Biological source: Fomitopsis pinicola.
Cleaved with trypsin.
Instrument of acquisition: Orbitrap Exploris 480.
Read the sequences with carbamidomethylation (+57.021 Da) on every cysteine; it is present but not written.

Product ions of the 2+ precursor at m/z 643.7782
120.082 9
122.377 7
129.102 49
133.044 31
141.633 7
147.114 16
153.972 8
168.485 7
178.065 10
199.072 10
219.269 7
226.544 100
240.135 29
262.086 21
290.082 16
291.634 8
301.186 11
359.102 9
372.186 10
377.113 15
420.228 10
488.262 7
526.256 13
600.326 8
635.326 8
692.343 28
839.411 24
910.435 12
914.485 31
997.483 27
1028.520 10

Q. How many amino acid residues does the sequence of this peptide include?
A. It contains 12 residues.

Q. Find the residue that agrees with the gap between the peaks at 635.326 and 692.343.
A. Subtraction gives 57.017, which matches the residue mass of glycine (G) (57.021).

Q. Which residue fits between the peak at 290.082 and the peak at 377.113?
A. The spacing of 87.031 matches serine (S), whose residue mass is 87.032.

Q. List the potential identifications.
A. CESAFGSGACLK [99%]

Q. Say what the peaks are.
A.
m/z 120.082: immonium F
m/z 129.102: y1-H2O
m/z 133.044: a1
m/z 147.114: y1
m/z 262.086: a2
m/z 290.082: b2
m/z 359.102: b3-H2O
m/z 377.113: b3
m/z 420.228: y3
m/z 635.326: y6
m/z 692.343: y7
m/z 839.411: y8
m/z 997.483: y10

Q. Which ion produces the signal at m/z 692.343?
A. m/z: 692.343 | Ion: y7 | Description: the last 7 residues (GSGACLK), charge 1+